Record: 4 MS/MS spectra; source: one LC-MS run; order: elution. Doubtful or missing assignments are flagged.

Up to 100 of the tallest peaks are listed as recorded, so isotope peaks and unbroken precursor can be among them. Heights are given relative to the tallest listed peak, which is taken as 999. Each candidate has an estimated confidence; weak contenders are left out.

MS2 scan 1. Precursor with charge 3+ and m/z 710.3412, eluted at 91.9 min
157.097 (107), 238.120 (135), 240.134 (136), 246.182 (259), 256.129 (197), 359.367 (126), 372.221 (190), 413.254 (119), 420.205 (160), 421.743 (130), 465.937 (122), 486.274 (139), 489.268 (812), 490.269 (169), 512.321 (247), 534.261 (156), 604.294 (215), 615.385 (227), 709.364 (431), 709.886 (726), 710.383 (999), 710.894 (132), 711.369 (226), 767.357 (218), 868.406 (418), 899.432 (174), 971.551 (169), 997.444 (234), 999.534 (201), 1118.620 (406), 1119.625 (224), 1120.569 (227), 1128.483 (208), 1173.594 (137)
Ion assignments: 489.268 is y(5)+, 604.294 is y(6)+, 767.357 is y(7)+, 868.406 is y(8)+, 997.444 is y(9)+, 1128.483 is y(10)+, 157.097 is b(2)+, 413.254 is b(4)+, 512.321 is b(5)+, 999.534 is b(9)+, 490.269 is y(5)+ 13C
Best hit: VGQKVPNFEMETYDPSTGK as its M+2 isotope
ID confidence: 99%
Other contenders: none close
PTMs: none | Theoretical neutral mass: 2125.9990 Da | Taxon: Aquifex aeolicus | Observed mass: 2128.002 Da (M+2 peak)

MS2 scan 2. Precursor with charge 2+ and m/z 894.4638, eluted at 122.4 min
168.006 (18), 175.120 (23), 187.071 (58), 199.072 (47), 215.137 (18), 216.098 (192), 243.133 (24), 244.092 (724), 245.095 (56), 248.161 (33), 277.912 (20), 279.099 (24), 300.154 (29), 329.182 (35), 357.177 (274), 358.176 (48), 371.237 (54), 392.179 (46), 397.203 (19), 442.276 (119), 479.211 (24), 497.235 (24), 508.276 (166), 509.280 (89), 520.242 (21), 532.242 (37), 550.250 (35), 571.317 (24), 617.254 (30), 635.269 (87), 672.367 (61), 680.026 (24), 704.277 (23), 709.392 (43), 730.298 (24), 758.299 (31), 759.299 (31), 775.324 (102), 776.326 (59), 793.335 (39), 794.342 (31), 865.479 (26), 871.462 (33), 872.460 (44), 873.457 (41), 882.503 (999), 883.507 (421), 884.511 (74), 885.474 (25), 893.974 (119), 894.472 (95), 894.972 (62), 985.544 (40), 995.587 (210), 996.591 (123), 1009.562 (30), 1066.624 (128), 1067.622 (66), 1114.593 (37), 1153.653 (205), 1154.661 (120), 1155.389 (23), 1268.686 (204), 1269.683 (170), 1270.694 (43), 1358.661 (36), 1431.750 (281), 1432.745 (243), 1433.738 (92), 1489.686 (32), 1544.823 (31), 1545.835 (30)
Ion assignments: 175.120 is y(1)+, 371.237 is y(3)+, 442.276 is y(4)+, 571.317 is y(5)+, 672.367 is y(6)+, 882.503 is y(8)+, 995.587 is y(9)+, 1066.624 is y(10)+, 1153.653 is y(11)+, 1268.686 is y(12)+, 1431.750 is y(13)+, 1544.823 is y(14)+, 244.092 is b(2)+, 357.177 is b(3)+, 520.242 is b(4)+, 635.269 is b(5)+, 793.335 is b(7)+, 865.479 is y(8)-NH3+, 617.254 is b(5)-H2O+, 775.324 is b(7)-H2O+, 216.098 is a(2)+, 329.182 is a(3)+, 215.137 is internal LT, 243.133 is internal EI, 279.099 is internal YD, 392.179 is internal IYD, 479.211 is internal IYDS, 245.095 is b(2)+ 13C, 358.176 is b(3)+ 13C, 776.326 is b(7)-H2O+ 13C, 794.342 is b(7)+ 13C, 883.507 is y(8)+ 13C, 884.511 is y(8)+ 13C2, 996.591 is y(9)+ 13C, 1067.622 is y(10)+ 13C, 1154.661 is y(11)+ 13C, 1269.683 is y(12)+ 13C, 1270.694 is y(12)+ 13C2, 1432.745 is y(13)+ 13C, 1433.738 is y(13)+ 13C2, 1545.835 is y(14)+ 13C
Best hit: [+57.0215]-GEIYDSALPLTEAPVR
ID confidence: 55%
Other contenders: GE[+57.0215]IYDSALPLTEAPVR - 15%
Observed mass: 1786.913 Da

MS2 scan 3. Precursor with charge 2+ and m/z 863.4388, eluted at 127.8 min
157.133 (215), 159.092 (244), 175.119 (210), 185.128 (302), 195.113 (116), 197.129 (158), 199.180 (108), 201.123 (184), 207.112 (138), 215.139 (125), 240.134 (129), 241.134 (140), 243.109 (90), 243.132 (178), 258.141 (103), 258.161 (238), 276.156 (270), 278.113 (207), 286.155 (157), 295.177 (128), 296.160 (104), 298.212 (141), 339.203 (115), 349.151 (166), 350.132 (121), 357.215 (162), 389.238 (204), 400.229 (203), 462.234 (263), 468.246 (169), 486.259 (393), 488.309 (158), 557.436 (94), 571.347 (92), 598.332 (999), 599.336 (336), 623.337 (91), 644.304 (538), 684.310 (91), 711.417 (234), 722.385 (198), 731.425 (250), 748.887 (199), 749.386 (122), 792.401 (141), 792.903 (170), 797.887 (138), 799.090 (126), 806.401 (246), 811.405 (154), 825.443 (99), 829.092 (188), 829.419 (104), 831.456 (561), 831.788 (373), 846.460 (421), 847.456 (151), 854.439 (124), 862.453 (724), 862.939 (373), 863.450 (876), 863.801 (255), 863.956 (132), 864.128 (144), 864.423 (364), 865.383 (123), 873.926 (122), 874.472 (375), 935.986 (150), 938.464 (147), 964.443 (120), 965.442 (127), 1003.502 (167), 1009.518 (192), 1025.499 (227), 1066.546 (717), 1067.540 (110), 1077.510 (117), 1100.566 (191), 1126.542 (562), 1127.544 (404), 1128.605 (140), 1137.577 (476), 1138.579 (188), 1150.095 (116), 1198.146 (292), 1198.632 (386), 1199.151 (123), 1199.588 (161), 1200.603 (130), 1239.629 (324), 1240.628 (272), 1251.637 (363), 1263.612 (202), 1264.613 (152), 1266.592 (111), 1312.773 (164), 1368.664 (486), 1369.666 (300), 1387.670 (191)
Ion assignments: 276.156 is y(2)+, 462.234 is y(3)+, 722.385 is y(5)+, 938.464 is y(7)+, 1025.499 is y(8)+, 1126.542 is y(9)+, 1239.629 is y(10)+, 1368.664 is y(11)+, 748.887 is y(12)++, 357.215 is b(3)+, 486.259 is b(4)+, 1003.502 is b(9)+, 339.203 is b(3)-H2O+, 468.246 is b(4)-H2O+, 201.123 is a(2)+, 854.439 is prec-NH3++, 862.939 is prec++, 159.092 is imm. W, 749.386 is y(12)++ 13C, 1127.544 is y(9)+ 13C, 1240.628 is y(10)+ 13C, 1369.666 is y(11)+ 13C
Best hit: DLKEITSSEFLWEK as its M+1 isotope
ID confidence: 99%
Other contenders: none close
PTMs: none | Theoretical neutral mass: 1723.8669 Da | Taxon: Aquifex aeolicus | Observed mass: 1724.863 Da (M+1 peak)

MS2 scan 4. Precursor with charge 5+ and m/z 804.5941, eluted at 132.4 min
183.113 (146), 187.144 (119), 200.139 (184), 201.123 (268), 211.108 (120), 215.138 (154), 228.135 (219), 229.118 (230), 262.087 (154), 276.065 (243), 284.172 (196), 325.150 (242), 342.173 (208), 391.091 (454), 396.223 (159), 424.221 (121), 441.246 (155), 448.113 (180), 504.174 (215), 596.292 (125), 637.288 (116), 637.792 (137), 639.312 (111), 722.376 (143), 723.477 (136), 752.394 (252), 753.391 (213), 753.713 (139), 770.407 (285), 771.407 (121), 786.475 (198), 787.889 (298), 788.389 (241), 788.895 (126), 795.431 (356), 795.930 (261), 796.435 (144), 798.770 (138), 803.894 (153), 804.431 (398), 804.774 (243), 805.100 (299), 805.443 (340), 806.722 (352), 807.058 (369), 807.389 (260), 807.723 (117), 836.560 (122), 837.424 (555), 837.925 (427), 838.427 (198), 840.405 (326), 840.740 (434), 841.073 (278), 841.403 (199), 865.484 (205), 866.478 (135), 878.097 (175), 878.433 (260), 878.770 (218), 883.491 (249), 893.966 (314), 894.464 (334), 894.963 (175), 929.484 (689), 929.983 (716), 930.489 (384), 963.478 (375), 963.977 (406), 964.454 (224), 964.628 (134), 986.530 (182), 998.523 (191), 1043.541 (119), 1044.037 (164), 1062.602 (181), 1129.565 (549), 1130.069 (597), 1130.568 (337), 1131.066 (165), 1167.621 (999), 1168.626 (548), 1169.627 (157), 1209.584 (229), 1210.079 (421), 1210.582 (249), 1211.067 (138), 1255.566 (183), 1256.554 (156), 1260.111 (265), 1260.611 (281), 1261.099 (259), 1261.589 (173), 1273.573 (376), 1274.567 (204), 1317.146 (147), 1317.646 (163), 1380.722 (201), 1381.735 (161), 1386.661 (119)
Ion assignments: 284.172 is y(2)+, 722.376 is y(13)++, 787.889 is y(14)++, 837.424 is y(15)++, 893.966 is y(16)++, 929.484 is y(17)++, 1043.541 is y(19)++, 1129.565 is y(21)++, 1209.584 is y(22)++, 806.722 is y(22)+++, 1260.111 is y(23)++, 840.405 is y(23)+++, 878.097 is y(24)+++, 229.118 is b(2)+, 770.407 is b(7)+, 883.491 is b(8)+, 998.523 is b(9)+, 1273.573 is b(11)+, 637.288 is b(11)++, 1386.661 is b(12)+, 211.108 is b(2)-H2O+, 639.312 is b(6)-H2O+, 752.394 is b(7)-H2O+, 865.484 is b(8)-H2O+, 1255.566 is b(11)-H2O+, 1256.554 is b(11)-NH3+, 201.123 is a(2)+, 187.144 is internal LT-CO, 200.139 is internal NL-CO, 215.138 is internal LT, 228.135 is internal NL, 262.087 is internal TC[+57.0215], 276.065 is internal DC[+57.0215], 391.091 is internal DC[+57.0215]D, 448.113 is internal C[+57.0215]GDD, 504.174 is internal IDC[+57.0215]D, 637.792 is b(11)++ 13C, 753.391 is b(7)-H2O+ 13C, 771.407 is b(7)+ 13C, 788.389 is y(14)++ 13C, 788.895 is y(14)++ 13C2, 807.058 is y(22)+++ 13C, 807.389 is y(22)+++ 13C2, 807.723 is y(22)+++ 13C3, 837.925 is y(15)++ 13C, 838.427 is y(15)++ 13C2, 840.740 is y(23)+++ 13C, 841.073 is y(23)+++ 13C2, 841.403 is y(23)+++ 13C3, 878.433 is y(24)+++ 13C, 878.770 is y(24)+++ 13C2, 894.464 is y(16)++ 13C, 894.963 is y(16)++ 13C2, 929.983 is y(17)++ 13C, 930.489 is y(17)++ 13C2, 1044.037 is y(19)++ 13C, 1130.069 is y(21)++ 13C, 1130.568 is y(21)++ 13C2, 1131.066 is y(21)++ 13C3, 1210.079 is y(22)++ 13C, 1210.582 is y(22)++ 13C2, 1260.611 is y(23)++ 13C, 1274.567 is b(11)+ 13C
Best hit: EVEKGNLIDC[+57.0215]DILTC[+57.0215]GDDIAIVMTHTHGVDAELVHK as its M+1 isotope
ID confidence: 99%
Other contenders: none close
PTMs: carbamidomethylation on C10 and carbamidomethylation on C15 | Theoretical neutral mass: 4016.9282 Da | Taxon: Aquifex aeolicus | Observed mass: 4017.934 Da (M+1 peak)

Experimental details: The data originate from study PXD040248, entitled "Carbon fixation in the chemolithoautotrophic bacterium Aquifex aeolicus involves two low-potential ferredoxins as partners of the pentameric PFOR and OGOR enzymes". Sample from Aquifex aeolicus. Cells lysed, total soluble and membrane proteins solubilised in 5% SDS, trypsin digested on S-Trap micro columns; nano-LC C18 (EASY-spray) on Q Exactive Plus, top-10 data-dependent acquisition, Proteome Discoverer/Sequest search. Conditions of this sample: strain: VF5; material: cells; medium: SME mineral medium with H2/CO2 and thiosulfate; time: late exponential phase; extract: soluble fraction. Digested with trypsin. How were the ions fragmented? By HCD.